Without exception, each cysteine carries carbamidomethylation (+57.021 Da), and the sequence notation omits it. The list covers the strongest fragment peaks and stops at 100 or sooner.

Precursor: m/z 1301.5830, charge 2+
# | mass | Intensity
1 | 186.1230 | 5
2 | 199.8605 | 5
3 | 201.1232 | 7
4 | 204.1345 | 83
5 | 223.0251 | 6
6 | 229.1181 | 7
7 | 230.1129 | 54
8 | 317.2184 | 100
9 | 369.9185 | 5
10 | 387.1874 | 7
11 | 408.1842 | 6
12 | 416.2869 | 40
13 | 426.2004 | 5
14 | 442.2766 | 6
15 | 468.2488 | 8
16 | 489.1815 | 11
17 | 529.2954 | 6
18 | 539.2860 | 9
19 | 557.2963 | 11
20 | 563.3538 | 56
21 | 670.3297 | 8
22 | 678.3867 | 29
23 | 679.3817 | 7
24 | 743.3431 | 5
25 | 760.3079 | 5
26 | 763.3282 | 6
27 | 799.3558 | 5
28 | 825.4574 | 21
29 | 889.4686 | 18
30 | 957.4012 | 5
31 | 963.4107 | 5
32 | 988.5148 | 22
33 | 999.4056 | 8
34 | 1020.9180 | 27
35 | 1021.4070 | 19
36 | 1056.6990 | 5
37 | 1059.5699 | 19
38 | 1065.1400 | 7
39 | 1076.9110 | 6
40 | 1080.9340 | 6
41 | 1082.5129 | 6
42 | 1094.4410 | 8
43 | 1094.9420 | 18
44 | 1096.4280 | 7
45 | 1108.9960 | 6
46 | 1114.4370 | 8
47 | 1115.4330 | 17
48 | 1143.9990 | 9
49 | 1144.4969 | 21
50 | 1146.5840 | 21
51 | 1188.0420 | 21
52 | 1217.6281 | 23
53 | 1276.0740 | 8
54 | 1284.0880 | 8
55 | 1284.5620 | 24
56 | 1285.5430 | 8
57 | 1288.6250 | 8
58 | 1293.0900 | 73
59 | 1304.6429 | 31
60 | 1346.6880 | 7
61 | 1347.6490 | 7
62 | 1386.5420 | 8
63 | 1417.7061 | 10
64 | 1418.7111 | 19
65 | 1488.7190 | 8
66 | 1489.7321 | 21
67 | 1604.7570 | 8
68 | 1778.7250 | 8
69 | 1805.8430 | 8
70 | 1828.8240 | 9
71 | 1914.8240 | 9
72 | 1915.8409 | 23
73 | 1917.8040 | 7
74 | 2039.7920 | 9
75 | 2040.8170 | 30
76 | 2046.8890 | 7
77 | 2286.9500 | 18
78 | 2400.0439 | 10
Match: EVASGLMSSDDAAEASAYFDFVIGK plus a sodium ion in place of a proton (+21.982 Da), site not determined
Match confidence: 0.90
Lower-ranked matches: none found
From protein: Allophycocyanin alpha chain (apcA, Q01951)
Residues: 135-159
Observed mass: 2601.151 Da
Marked peaks: 204.1345 = y(2), 317.2184 = y(3), 416.2869 = y(4), 563.3538 = y(5), 678.3867 = y(6), 825.4574 = y(7), 988.5148 = y(8), 1059.5699 = y(9), 1146.5840 = y(10), 1217.6281 = y(11), 1346.6880 = y(12), 1417.7061 = y(13), 1488.7190 = y(14), 1914.8240 = y(18), 229.1181 = b(2), 387.1874 = b(4), 557.2963 = b(6), 999.4056 = b(10), 1114.4370 = b(11), 2039.7920 = b(20), 186.1230 = y(2)-18, 426.2004 = b(5)-18, 539.2860 = b(6)-18, 670.3297 = b(7)-18, 1096.4280 = b(11)-18, 201.1232 = a(2), 529.2954 = a(6), 1293.0900 = precursor-17^2+, 230.1129 = ASA internal

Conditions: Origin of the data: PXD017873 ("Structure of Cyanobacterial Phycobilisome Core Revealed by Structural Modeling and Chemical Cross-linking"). The biological material was derived from Synechocystis sp. PCC 6803 substr. GT-S. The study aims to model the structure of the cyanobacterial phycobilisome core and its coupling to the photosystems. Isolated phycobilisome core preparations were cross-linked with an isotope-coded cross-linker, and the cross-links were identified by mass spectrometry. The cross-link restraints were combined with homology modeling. Recorded for this sample: treatment: BS3 chemical cross-linking. The digest was prepared with trypsin. The instrument was Q Exactive HF.